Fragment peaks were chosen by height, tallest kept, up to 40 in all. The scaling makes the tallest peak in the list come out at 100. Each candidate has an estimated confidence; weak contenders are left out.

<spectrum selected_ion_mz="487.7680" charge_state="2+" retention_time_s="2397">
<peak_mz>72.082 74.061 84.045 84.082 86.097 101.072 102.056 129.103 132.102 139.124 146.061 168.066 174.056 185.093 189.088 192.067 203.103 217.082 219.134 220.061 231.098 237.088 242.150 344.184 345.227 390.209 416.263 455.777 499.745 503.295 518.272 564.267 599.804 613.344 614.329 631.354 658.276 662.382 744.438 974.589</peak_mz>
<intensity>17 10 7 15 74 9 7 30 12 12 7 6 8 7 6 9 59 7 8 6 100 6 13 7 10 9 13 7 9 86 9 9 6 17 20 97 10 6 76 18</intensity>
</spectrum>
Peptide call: TEIQSAGRI 0.99
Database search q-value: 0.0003
From protein: Zinc finger protein ZPR1 (ZPR1, O75312)
Position in protein: 88-96
Precursor neutral mass: 973.521 Da
Residues the ladder does not order: T1-E2, G7-R8
Ion assignments:
132.102 → y1
345.227 → y3
416.263 → y4
503.295 → y5
631.354 → y6
744.438 → y7
231.098 → b2
344.184 → b3
613.344 → y6-18
614.329 → y6-17
74.061 → a1
203.103 → a2
242.150 → internal IQ
84.045 → immonium E-18
86.097 → immonium L/I
101.072 → immonium Q
102.056 → immonium E

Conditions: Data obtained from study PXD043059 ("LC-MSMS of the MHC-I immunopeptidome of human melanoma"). The specimen is from Homo sapiens. The experiment did not involve protease digestion of the sample. Run on orbitrap.